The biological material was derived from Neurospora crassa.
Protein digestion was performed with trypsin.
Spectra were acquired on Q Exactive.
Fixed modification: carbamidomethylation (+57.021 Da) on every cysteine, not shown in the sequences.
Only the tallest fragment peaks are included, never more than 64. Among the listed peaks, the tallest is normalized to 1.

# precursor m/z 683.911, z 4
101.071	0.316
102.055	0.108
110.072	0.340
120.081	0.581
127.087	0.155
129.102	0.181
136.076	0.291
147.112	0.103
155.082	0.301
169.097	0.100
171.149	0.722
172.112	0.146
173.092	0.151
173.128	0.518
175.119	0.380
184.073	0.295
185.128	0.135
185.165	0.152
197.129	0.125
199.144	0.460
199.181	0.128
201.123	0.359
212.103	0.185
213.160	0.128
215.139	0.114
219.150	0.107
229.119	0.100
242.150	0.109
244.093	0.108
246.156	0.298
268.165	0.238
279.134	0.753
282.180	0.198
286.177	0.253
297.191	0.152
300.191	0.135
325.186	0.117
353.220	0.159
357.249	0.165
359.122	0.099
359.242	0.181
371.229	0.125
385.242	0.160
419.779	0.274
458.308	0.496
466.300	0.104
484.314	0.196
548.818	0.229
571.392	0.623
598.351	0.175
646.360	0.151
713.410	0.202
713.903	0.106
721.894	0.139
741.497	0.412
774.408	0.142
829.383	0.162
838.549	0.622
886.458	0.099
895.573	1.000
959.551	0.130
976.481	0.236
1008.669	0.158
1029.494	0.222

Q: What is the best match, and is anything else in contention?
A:
  VVTALVTVITHYDAQLLGPGLLVLAR (firm)

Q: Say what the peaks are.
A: y1 at 175.119 | y2 at 246.156 | y3 at 359.242 | y4 at 458.308 | y5 at 571.392 | y7 at 741.497 | y8 at 838.549 | y8(2+) at 419.779 | y9 at 895.573 | b2 at 199.144 | b3 at 300.191 | b4 at 371.229 | b5 at 484.314 | b3-18 at 282.180 | b4-18 at 353.220 | b5-18 at 466.300 | a2 at 171.149 | internal-GP-28 at 127.087 | internal-GP at 155.082 | internal-TA at 173.092 | internal-VT-28 at 173.128 | internal-AL at 185.128 | internal-LV-28 at 185.165 | internal-IT-18 at 197.129 | internal-VT at 201.123 | internal-GPG at 212.103 | internal-LV at 213.160 | internal-IT at 215.139 | internal-QL at 242.150 | internal-LGP at 268.165 | internal-TAL at 286.177 | internal-LGPG at 325.186 | internal-VTAL at 385.242 | imm Q at 101.071 | imm H at 110.072 | imm Y at 136.076